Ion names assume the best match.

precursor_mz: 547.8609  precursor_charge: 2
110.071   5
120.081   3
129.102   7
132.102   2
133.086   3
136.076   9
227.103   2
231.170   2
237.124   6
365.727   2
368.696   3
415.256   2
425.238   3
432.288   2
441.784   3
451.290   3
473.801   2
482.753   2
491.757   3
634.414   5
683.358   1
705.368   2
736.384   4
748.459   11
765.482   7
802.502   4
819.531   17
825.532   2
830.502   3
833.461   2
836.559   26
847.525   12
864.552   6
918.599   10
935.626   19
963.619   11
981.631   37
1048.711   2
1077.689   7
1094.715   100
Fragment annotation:
  132.102 y(1) +L
  231.170 y(2) +V
  825.532 y(7)
  981.631 y(8) +R
  765.482 b(6)
  864.552 b(7) +V
  963.619 b(8) +V
  634.414 b(5)-NH3
  748.459 b(6)-NH3
  847.525 b(7)-NH3
  473.801 b(8)-NH3 2+
  836.559 a(7)
  935.626 a(8)
  1094.715 precursor
Candidate: IRRPKNVVL (confident, 99%)
PTMs: none
Formula: C49H91N17O11
Source protein: FERM, ARHGEF and pleckstrin domain-containing protein 2 (FARP2, O94887)
Location: 109-117
Neutral mass: 1093.707 Da

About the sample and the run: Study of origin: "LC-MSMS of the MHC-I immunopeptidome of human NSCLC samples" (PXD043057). Taxon: Homo sapiens. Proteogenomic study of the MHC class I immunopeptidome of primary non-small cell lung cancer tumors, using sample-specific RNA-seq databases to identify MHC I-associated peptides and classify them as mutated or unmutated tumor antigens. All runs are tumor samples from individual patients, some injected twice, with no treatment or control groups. Conditions of this sample: material: lung tumor tissue; clinical group: non-small cell lung carcinoma; extract: MHC class I immunoprecipitation (W6/32), eluted peptides. No protease step here; the peptides were measured undigested. Instrument = orbitrap.